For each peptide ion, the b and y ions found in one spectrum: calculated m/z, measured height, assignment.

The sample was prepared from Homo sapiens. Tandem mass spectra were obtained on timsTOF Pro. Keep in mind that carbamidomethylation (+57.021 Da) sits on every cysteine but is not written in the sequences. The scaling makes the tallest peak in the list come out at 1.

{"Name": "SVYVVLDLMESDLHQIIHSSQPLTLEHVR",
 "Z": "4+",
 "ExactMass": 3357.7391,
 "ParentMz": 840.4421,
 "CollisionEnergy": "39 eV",
 "mz_values": [350.171, 449.239, 548.308, 590.328, 653.373, 661.392, 754.421, 776.419, 815.457, 879.487, 889.503, 948.016, 964.557, 1020.543, 1062.071, 1092.616, 1105.587, 1170.109, 1179.648, 1235.629, 1236.618, 1266.680, 1292.171, 1349.684, 1351.645, 1406.227],
 "intensity_values": [0.457, 0.736, 0.236, 0.607, 0.428, 0.421, 1.000, 0.264, 0.493, 0.700, 0.557, 0.421, 0.536, 0.736, 0.264, 0.150, 0.414, 0.471, 0.193, 0.464, 0.843, 0.457, 0.679, 0.500, 0.279, 0.664],
 "label": ["b3+", "b4+", "b5+", "y10++", "y5+", "b6+", "y6+", "b7+", "y14++", "y15++", "b8+", "y16++", "y8+", "b9+", "y18++", "y9+", "y19++", "y20++", "y10+", "y21++", "b11+", "y11+", "y22++", "y23++", "b12+", "y24++"]}

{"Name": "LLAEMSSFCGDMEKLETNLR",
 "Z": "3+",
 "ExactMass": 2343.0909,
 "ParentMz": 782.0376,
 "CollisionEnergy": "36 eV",
 "mz_values": [427.255, 624.816, 632.336, 653.327, 733.342, 745.420, 806.877, 850.393, 873.515, 893.909, 959.429, 1002.558, 1039.459, 1059.469, 1096.480, 1133.598],
 "intensity_values": [0.407, 0.736, 0.186, 0.614, 0.364, 0.386, 0.636, 0.607, 0.300, 0.943, 0.428, 0.421, 0.914, 1.000, 0.071, 0.286],
 "label": ["b4+", "y10++", "y5+", "y11++", "y12++", "y6+", "y13++", "y14++", "y7+", "y15++", "y16++", "y8+", "b9+", "y18++", "b10+", "y9+"]}

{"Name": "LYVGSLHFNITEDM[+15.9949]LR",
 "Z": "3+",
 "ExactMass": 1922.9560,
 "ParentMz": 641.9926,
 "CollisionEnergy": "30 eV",
 "mz_values": [646.309, 679.308, 746.367, 774.877, 780.356, 824.412, 875.429, 893.440, 905.943, 1031.531, 1154.551],
 "intensity_values": [1.000, 0.395, 0.116, 0.430, 0.291, 0.622, 0.424, 0.052, 0.297, 0.401, 0.360],
 "label": ["y10++", "y5+", "y12++", "y13++", "y6+", "y14++", "b15++", "y7+", "y15++", "b9+", "y9+"]}

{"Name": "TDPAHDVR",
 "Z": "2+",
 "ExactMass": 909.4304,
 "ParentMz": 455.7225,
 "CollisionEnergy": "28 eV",
 "mz_values": [274.187, 314.135, 385.172, 389.214, 522.231, 526.273, 597.310, 637.258, 694.363, 809.390],
 "intensity_values": [0.342, 0.149, 0.145, 0.730, 0.081, 0.689, 0.646, 0.105, 1.000, 0.110],
 "label": ["y2+", "b3+", "b4+", "y3+", "b5+", "y4+", "y5+", "b6+", "y6+", "y7+"]}

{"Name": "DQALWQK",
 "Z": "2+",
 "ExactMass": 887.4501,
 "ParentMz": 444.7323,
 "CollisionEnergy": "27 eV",
 "mz_values": [275.171, 315.130, 461.251, 574.335, 645.372],
 "intensity_values": [0.782, 0.887, 1.000, 0.484, 0.613],
 "label": ["y2+", "b3+", "y3+", "y4+", "y5+"]}

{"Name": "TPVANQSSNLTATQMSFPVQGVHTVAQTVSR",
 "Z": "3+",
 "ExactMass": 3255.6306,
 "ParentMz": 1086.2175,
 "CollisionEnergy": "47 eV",
 "mz_values": [298.176, 590.326, 611.315, 641.847, 661.363, 698.347, 739.907, 856.958, 861.479, 922.478, 986.507, 998.538, 1012.506, 1072.549, 1097.606, 1154.628, 1184.591, 1280.153, 1323.669, 1387.698, 1478.807],
 "intensity_values": [0.551, 0.428, 0.231, 0.742, 0.599, 0.245, 0.877, 0.884, 0.578, 0.803, 0.918, 0.538, 0.435, 1.000, 0.265, 0.238, 0.626, 0.864, 0.667, 0.456, 0.503],
 "label": ["b3+", "y5+", "b6+", "y12++", "y6+", "b7+", "y14++", "y16++", "y8+", "y17++", "y18++", "y9+", "b10+", "y20++", "y10+", "y11+", "b12+", "y24++", "y25++", "y26++", "y14+"]}

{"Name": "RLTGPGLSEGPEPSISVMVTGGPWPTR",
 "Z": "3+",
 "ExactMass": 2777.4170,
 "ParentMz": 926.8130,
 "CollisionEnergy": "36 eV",
 "mz_values": [187.113, 357.190, 373.219, 428.262, 484.762, 533.288, 597.809, 656.352, 689.852, 695.420, 713.373, 770.394, 782.452, 789.910, 792.914, 839.444, 871.442, 904.964, 905.961, 911.495, 934.472, 954.498, 970.510, 1005.022, 1033.533, 1042.510, 1101.551, 1194.611, 1203.610, 1204.599, 1287.651, 1302.660],
 "intensity_values": [0.047, 0.401, 0.344, 0.089, 0.568, 0.562, 0.443, 0.401, 0.760, 0.302, 0.464, 0.427, 0.297, 1.000, 0.396, 0.823, 0.766, 0.354, 0.469, 0.193, 0.495, 0.401, 0.943, 0.599, 0.844, 0.781, 0.229, 0.521, 0.281, 0.318, 0.432, 0.344],
 "label": ["y3++", "y6++", "y3+", "b4+", "b10++", "b11++", "b12++", "y5+", "b14++", "b7+", "y6+", "y7+", "b8+", "b16++", "y15++", "b17++", "y8+", "b18++", "y17++", "b9+", "y18++", "b19++", "y9+", "b20++", "b21++", "y20++", "y10+", "b12+", "b24++", "y24++", "y12+", "b26++"]}